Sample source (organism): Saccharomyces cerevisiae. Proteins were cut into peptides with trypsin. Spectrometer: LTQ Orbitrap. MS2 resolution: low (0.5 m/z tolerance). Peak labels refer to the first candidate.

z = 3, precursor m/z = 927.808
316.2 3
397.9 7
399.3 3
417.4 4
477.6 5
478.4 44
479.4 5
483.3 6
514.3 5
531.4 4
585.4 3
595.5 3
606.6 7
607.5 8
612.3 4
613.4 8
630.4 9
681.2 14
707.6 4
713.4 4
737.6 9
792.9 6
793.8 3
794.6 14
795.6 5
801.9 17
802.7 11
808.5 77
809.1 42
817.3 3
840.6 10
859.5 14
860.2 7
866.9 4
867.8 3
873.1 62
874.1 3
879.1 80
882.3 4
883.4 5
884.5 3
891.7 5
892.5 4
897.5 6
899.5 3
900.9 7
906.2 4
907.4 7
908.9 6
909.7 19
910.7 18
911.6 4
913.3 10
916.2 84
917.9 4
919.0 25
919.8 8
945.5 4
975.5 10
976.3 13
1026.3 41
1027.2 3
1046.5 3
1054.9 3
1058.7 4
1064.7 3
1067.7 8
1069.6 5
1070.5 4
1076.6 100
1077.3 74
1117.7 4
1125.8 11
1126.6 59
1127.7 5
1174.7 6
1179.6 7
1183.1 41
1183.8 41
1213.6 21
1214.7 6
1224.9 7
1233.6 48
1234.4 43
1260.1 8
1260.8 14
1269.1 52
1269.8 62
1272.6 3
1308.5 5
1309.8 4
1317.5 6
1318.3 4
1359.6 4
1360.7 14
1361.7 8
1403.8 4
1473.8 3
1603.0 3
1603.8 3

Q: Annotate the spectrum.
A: 478.4 y4; 919.0 y16^2+; 975.5 y17^2+ +I; 1026.3 y18^2+ +T; 1076.6 y19^2+ +T; 1126.6 y20^2+ +V; 1183.1 y21^2+ +N; 1233.6 y22^2+ +T; 1269.1 y23^2+ +A; 879.1 y24^3+ +P; 316.2 b3 +FPA; 531.4 b5 +TN; 630.4 b6 +V; 945.5 b9 +TTI; 1058.7 b10 +L; 1067.7 y19-H2O^2+; 840.6 y23-H2O^3+; 479.4 y4 isotope

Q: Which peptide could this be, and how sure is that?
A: FPATNVTTILDEIFSGC(+57.02)DSTK(+6.02)PSLR(+6.02)
Certainty: 99%

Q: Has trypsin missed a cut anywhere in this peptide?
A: Zero missed sites.